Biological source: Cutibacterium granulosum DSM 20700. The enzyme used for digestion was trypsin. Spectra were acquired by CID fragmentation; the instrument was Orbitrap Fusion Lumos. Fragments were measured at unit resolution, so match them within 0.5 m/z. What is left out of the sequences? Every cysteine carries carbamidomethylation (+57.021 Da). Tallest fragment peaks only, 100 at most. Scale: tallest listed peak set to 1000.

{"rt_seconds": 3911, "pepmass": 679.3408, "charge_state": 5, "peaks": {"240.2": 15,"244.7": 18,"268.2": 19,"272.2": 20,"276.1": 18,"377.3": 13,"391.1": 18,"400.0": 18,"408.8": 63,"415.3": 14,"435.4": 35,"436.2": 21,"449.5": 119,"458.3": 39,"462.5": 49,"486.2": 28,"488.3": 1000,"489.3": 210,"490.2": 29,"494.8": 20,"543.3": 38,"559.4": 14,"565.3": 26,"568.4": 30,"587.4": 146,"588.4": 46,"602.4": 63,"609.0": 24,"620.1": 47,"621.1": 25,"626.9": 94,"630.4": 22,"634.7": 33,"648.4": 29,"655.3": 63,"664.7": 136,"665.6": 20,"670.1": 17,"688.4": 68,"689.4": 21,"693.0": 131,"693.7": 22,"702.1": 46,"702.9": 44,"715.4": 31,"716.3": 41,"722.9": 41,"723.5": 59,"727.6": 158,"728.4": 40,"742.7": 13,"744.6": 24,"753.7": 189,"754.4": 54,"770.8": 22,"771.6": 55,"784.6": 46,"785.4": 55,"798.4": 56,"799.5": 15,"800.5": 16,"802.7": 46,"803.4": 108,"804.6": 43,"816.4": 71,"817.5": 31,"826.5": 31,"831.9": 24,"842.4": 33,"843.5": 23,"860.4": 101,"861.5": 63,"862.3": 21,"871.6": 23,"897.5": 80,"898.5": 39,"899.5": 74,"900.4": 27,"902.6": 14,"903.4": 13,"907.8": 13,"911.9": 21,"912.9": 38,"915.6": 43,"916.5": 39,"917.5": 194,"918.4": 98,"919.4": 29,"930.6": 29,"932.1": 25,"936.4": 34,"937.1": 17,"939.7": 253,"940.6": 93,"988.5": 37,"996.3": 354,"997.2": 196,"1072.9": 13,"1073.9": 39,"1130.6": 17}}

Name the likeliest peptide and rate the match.
* FRHDVVDVNPHTLMTDIPGIFAGGDTVPSER (confidence 99%)

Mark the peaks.
y4: 488.3
y4 13C: 489.3
y5: 587.4
y5 13C: 588.4
b16^3+: 626.9
b5: 655.3
b17^3+: 664.7
y6: 688.4
y6 13C: 689.4
b20^3+: 753.7
b6: 754.4
y7-H2O: 785.4
y7: 803.4
y7 13C: 804.6
y8: 860.4
y8 13C: 861.5
y9-H2O: 899.5
y9: 917.5
y9 13C: 918.4
y18^2+: 932.1
b16^2+: 939.7
b17^2+: 996.3

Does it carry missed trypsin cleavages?
missed=1; after R2.